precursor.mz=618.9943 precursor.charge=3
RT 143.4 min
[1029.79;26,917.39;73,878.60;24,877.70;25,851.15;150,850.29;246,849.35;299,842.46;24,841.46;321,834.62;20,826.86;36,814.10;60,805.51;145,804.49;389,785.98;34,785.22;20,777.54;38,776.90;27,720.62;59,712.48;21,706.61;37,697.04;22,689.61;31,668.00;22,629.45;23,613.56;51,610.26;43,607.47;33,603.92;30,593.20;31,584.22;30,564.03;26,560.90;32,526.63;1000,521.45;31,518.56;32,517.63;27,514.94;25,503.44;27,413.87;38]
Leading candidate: not identified
Measured neutral mass: 1853.961 Da

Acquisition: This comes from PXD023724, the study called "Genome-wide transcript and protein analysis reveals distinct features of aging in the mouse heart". The sample was prepared from Mus musculus. Sample details: strain: Diversity Outbred; material: heart; mixed in run: 10 mice of ages 6, 12 and 18 months, both sexes. The peptides result from digestion with trypsin. Instrument: Orbitrap Fusion (fragmentation by CID). Fragments were measured at unit resolution, so match them within 0.5 m/z.